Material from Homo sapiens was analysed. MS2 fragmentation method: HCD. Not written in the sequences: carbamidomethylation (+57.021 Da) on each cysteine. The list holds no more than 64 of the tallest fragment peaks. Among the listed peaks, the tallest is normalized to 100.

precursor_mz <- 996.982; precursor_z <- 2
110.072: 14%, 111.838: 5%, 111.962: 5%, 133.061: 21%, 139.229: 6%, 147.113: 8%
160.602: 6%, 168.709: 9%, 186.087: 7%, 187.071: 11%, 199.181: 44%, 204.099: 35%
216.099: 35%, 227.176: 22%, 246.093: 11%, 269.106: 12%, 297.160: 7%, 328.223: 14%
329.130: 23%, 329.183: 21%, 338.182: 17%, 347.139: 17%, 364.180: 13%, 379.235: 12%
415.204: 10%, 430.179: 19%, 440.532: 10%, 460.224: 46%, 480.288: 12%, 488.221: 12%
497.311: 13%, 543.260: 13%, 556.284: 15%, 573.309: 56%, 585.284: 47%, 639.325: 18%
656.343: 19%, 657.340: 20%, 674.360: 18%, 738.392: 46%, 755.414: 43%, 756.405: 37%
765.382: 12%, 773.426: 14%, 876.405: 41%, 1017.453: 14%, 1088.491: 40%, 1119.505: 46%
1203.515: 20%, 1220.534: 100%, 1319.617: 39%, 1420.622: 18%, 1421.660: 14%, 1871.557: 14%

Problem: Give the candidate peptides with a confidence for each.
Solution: LLTNMTVTNEYQHMLAN, probability 99%

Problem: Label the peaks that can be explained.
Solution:
imm. H	110.07
y1	133.06
y2-H2O	186.09
y2-NH3	187.07
a2	199.18
y2	204.10
int. TN	216.10
b2	227.18
int. NM	246.09
int. HM	269.11
b3	328.22
int. TNM-H2O	329.13
int. LTN	329.18
int. TNM	347.14
int. LTNM	460.22
b5-NH3	556.28
b5	573.31
y5	585.28
b6-H2O	656.34
b6	674.36
b7-H2O	755.41
b7-NH3	756.41
b7	773.43
y7	876.41
y9	1119.51
y10-NH3	1203.52
y10	1220.53
y11	1319.62

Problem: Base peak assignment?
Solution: The peak at m/z 1220.534 comes from y10, that is, the last 10 residues (TNEYQHMLAN), charge 1+.